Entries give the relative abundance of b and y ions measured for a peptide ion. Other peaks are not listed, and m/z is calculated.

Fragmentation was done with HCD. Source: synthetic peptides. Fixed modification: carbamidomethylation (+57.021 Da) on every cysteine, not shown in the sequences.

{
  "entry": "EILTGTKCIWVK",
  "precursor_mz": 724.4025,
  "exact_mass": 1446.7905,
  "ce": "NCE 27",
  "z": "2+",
  "mass_to_charge": [147.11, 243.13, 246.18, 356.22, 432.26, 452.23, 457.27, 496.27, 545.34, 546.80, 601.82, 603.34, 615.33, 651.35, 659.88, 705.38, 743.43, 833.47, 903.46, 934.52, 991.54, 1016.54, 1092.59, 1202.62, 1205.67, 1301.69],
  "intensity": [373, 639, 320, 173, 200, 13, 80, 107, 53, 519, 53, 999, 40, 40, 173, 146, 13, 133, 67, 120, 480, 200, 546, 120, 293, 93],
  "ann": ["y1", "b2", "y2", "b3", "y3", "b8²⁺", "b4", "y8²⁺", "y4", "y9²⁺", "b10²⁺", "y10²⁺", "b6", "b11²⁺", "y11²⁺", "y5", "b7", "y6", "b8", "y7", "y8", "b9", "y9", "b10", "y10", "b11"]
}

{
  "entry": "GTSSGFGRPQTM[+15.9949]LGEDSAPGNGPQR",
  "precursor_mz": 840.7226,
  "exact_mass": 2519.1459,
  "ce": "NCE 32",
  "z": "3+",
  "mass_to_charge": [159.08, 175.12, 363.19, 398.71, 400.23, 424.21, 457.25, 488.24, 537.23, 571.29, 612.28, 628.32, 668.82, 697.33, 725.37, 750.35, 796.41, 883.44, 975.46, 992.47, 998.47, 1066.00, 1076.51, 1094.51, 1127.51, 1138.03, 1181.55, 1184.53, 1223.55, 1297.61, 1336.63, 1393.65, 1795.79],
  "intensity": [70, 50, 250, 20, 40, 10, 90, 10, 10, 60, 40, 110, 20, 20, 999, 150, 140, 230, 50, 80, 180, 40, 30, 50, 80, 40, 50, 180, 50, 60, 20, 20, 10],
  "ann": ["b2", "y1", "y7²⁺", "y8²⁺", "y3", "b9²⁺", "y4", "b10²⁺", "b6", "y5", "b12²⁺", "y6", "b13²⁺", "b14²⁺", "y7", "b8", "y8", "y9", "b10", "y19²⁺", "y10", "y20²⁺", "b11", "y21²⁺", "y11", "y22²⁺", "y23²⁺", "y12", "b12", "y13", "b13", "b14", "b18"]
}

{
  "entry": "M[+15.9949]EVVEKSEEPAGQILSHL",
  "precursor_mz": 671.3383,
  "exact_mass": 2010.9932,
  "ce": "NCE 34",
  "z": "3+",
  "mass_to_charge": [132.10, 269.16, 277.09, 356.19, 376.15, 410.20, 468.27, 469.28, 475.22, 539.24, 582.36, 597.31, 604.26, 704.88, 710.42, 767.44, 769.40, 818.93, 838.48, 935.53, 948.43, 1064.57, 1077.48, 1193.62, 1280.65],
  "intensity": [70, 889, 869, 839, 999, 20, 529, 639, 190, 20, 380, 40, 140, 110, 80, 549, 40, 80, 320, 719, 80, 50, 140, 70, 120],
  "ann": ["y1", "y2", "b2", "y3", "b3", "b7²⁺", "y9²⁺", "y4", "b4", "b9²⁺", "y5", "y11²⁺", "b5", "y13²⁺", "y6", "y7", "y14²⁺", "y15²⁺", "y8", "y9", "b8", "y10", "b9", "y11", "y12"]
}

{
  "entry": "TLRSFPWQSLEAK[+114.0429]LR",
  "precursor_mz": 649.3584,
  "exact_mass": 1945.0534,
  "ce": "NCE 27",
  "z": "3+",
  "mass_to_charge": [175.12, 215.14, 288.20, 351.70, 365.71, 371.24, 422.26, 444.74, 465.77, 508.77, 530.34, 552.29, 601.38, 605.34, 608.83, 671.37, 673.35, 702.39, 730.42, 788.42, 829.94, 843.50, 888.47, 930.54, 1016.53, 1058.60, 1103.56],
  "intensity": [90, 70, 120, 320, 40, 50, 80, 200, 70, 280, 160, 250, 460, 480, 60, 100, 50, 60, 889, 30, 30, 320, 509, 999, 220, 210, 160],
  "ann": ["y1", "b2", "y2", "b6²⁺", "y5²⁺", "b3", "y6²⁺", "b7²⁺", "y7²⁺", "b8²⁺", "y3", "b9²⁺", "y4", "b5", "b10²⁺", "y10²⁺", "b11²⁺", "b6", "y5", "y12²⁺", "b13²⁺", "y6", "b7", "y7", "b8", "y8", "b9"]
}

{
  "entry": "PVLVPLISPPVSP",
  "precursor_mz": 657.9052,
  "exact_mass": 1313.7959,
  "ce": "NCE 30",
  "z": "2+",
  "mass_to_charge": [116.07, 197.13, 203.10, 310.21, 399.22, 409.28, 496.28, 583.31, 619.42, 732.50, 819.53, 1199.74],
  "intensity": [999, 420, 929, 619, 190, 490, 569, 220, 230, 420, 430, 190],
  "ann": ["y1", "b2", "y2", "b3", "y4", "b4", "y5", "y6", "b6", "b7", "b8", "b12"]
}

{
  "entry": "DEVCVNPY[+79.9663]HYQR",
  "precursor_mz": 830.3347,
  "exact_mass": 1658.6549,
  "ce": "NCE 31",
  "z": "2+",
  "mass_to_charge": [175.12, 245.08, 303.18, 344.15, 466.24, 472.19, 504.18, 529.22, 603.30, 658.77, 708.30, 772.82, 943.38, 1057.43, 1156.49, 1316.52],
  "intensity": [140, 509, 60, 270, 110, 160, 210, 110, 120, 180, 90, 30, 999, 689, 220, 140],
  "ann": ["y1", "b2", "y2", "b3", "y3", "y6²⁺", "b4", "y7²⁺", "y4", "y9²⁺", "y10²⁺", "y11²⁺", "y6", "y7", "y8", "y9"]
}

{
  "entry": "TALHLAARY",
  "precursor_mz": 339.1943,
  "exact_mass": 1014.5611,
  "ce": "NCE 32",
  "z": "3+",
  "mass_to_charge": [173.09, 182.08, 304.18, 338.18, 365.70, 409.22, 422.25, 457.76, 480.26, 593.34, 730.40],
  "intensity": [40, 60, 110, 40, 460, 110, 30, 20, 739, 999, 190],
  "ann": ["b2", "y1", "b6²⁺", "y2", "y6²⁺", "y3", "y7²⁺", "y8²⁺", "y4", "y5", "y6"]
}

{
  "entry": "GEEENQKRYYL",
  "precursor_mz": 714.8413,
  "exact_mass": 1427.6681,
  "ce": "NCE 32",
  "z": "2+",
  "mass_to_charge": [132.10, 187.07, 295.17, 316.11, 445.16, 458.23, 486.23, 492.77, 557.29, 567.76, 614.33, 621.81, 649.29, 686.33, 687.26, 742.42, 815.35, 870.48, 971.45, 984.53, 1113.57, 1134.52, 1242.61],
  "intensity": [62, 999, 260, 364, 125, 52, 291, 219, 343, 343, 666, 884, 614, 104, 104, 583, 42, 375, 229, 697, 448, 94, 333],
  "ann": ["y1", "b2", "y2", "b3", "b4", "y3", "b8²⁺", "y7²⁺", "y8²⁺", "b9²⁺", "y4", "y9²⁺", "b10²⁺", "y10²⁺", "b6", "y5", "b7", "y6", "b8", "y7", "y8", "b9", "y9"]
}